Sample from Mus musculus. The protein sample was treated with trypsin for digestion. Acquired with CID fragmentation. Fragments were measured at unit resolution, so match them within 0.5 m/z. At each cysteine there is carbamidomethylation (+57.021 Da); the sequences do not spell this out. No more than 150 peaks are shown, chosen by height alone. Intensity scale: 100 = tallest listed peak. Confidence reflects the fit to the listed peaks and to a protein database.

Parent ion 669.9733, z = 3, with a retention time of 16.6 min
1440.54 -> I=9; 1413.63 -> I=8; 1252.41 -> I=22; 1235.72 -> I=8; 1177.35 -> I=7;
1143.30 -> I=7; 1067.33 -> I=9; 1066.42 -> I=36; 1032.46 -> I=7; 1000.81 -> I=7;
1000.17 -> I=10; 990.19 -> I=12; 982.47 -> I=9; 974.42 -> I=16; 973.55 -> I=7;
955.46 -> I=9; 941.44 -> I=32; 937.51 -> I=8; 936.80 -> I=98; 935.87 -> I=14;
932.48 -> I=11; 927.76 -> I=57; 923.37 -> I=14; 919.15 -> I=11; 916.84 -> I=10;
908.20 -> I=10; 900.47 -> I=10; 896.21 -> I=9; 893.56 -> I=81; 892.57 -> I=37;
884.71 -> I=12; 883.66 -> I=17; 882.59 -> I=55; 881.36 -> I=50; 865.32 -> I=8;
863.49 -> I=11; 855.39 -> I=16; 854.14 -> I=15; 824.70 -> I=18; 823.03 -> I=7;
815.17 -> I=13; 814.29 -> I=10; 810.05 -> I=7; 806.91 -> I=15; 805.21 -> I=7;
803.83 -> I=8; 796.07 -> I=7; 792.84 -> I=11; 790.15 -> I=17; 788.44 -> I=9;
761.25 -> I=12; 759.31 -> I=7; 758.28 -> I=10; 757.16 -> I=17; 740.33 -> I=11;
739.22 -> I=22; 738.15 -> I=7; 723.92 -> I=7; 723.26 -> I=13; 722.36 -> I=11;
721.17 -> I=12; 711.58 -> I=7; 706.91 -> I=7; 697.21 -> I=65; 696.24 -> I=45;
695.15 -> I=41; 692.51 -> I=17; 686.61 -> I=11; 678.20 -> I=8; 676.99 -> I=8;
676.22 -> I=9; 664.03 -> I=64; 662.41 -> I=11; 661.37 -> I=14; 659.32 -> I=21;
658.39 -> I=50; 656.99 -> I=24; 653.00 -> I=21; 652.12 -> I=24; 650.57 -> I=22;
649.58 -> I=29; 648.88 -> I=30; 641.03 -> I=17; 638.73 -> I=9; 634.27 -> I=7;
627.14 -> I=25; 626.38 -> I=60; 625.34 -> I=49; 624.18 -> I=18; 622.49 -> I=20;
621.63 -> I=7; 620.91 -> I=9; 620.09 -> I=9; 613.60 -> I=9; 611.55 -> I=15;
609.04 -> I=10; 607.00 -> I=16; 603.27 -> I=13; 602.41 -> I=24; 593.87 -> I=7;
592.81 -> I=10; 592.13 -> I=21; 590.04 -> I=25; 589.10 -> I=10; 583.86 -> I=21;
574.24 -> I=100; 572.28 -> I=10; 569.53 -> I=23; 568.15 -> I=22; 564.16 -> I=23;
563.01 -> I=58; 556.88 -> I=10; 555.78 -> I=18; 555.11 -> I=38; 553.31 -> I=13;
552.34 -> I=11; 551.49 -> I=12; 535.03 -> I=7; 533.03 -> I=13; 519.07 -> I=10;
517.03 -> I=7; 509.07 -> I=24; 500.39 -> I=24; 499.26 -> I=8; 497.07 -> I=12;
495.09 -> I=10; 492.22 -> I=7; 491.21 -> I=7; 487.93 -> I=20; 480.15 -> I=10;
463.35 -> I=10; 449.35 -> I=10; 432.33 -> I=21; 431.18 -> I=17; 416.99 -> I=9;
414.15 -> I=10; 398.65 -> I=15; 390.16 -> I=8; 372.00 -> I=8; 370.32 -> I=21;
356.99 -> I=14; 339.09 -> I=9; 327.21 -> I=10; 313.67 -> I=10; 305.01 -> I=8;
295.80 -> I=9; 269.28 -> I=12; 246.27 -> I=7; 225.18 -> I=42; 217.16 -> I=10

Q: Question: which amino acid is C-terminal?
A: Arginine, symbol R.

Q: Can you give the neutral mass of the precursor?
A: 2006.898 Da [(m/z − 1.00728) × 3].

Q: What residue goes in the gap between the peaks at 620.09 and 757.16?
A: The interval measures 137.07 and matches histidine (H), residue mass 137.06.

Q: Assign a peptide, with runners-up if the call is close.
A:
1. HSGSGHGHGQGQGQAGHQQR, confident, 99%

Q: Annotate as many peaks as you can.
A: [(431.18, "y3+"), (568.15, "y4+"), (625.34, "y5+"), (696.24, "y6+"), (881.36, "y8+"), (1066.42, "y10+"), (626.38, "y12++"), (695.15, "y13++"), (723.26, "y14++"), (892.57, "y18++"), (935.87, "y19++"), (225.18, "b2+"), (563.01, "b6+"), (620.09, "b7+"), (757.16, "b8+"), (814.29, "b9+"), (500.39, "b11++"), (592.81, "b13++"), (656.99, "b14++"), (692.51, "b15++"), (1440.54, "b16+"), (739.22, "b8-H2O+"), (491.21, "b11-H2O++"), (555.11, "b12-H2O++"), (664.03, "precursor-H2O+++"), (740.33, "b8-H2O+ M+1"), (758.28, "b8+ M+1"), (1067.33, "y10+ M+1")]

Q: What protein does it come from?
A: Filaggrin-2 (Flg2, Q2VIS4), residues 1139 to 1158.